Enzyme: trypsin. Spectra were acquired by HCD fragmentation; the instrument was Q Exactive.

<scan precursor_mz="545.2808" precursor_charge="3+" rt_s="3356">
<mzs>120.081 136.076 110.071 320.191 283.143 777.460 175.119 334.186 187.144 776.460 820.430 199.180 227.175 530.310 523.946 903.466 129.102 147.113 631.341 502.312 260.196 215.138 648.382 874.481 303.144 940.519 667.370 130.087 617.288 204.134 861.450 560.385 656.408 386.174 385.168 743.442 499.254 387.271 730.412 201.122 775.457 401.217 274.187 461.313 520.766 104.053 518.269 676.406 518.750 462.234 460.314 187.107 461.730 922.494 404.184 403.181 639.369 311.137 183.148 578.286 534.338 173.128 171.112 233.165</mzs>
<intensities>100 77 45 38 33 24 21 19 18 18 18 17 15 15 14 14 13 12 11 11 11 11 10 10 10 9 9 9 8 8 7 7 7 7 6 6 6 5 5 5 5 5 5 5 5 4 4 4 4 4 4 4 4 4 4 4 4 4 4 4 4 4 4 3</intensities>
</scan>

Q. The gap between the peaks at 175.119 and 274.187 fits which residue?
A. They sit 99.068 apart, and that matches valine (V) (residue mass 99.068).

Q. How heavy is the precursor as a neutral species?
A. The expression (m/z − 1.00728) × 3 evaluates to 1632.821 Da.

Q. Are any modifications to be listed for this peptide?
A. Yes. Modification(s): oxidation on M6.

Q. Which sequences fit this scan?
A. YRPIHM[+15.9949]GDNFIVR (high, 99%)

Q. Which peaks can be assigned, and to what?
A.
104.05 → imm(M)
110.07 → imm(H)
120.08 → imm(F)
136.08 → imm(Y)
175.12 → y1
274.19 → y2
303.14 → b2-NH3
334.19 → b5++
387.27 → y3
502.31 → a4
523.95 → precursor-CH4SO+++
530.31 → b4
534.34 → y4
639.37 → a5
648.38 → y5
667.37 → b5
820.43 → y7
903.47 → y8-CH4SO

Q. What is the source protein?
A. Transitional endoplasmic reticulum ATPase TER94 (TER94, Q7KN62), residues 140 to 152 (other genes whose proteins hold it: 1).